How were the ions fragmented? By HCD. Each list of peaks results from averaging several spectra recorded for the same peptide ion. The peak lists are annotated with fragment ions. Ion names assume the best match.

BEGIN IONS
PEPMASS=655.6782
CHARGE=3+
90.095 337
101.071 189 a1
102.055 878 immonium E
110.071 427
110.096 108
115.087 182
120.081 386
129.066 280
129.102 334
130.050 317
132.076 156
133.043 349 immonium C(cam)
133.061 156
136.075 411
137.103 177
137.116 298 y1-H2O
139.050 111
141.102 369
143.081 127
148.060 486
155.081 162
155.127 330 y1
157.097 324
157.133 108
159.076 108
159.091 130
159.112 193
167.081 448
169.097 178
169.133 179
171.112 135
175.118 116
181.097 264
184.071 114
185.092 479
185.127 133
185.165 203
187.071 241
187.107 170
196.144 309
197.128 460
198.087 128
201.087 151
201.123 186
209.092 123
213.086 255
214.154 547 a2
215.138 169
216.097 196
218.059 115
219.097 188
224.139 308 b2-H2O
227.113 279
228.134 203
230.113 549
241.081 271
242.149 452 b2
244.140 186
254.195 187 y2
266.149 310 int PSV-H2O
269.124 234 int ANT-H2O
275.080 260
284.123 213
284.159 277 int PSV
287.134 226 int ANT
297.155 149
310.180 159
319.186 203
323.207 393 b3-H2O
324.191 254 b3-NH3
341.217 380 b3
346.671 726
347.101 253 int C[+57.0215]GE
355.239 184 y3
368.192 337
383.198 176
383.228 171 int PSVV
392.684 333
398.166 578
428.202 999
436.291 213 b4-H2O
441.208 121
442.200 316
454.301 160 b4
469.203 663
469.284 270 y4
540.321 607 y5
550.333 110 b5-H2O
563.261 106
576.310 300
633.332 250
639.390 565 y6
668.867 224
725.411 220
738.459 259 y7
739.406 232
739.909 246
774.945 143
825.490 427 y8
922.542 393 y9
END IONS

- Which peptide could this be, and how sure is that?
  QIVLNC[+57.0215]GEEPSVVANTVK[+8.0142]
ID confidence: very strong
Competing matches: n/a

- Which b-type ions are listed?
  b2, b3 and b4.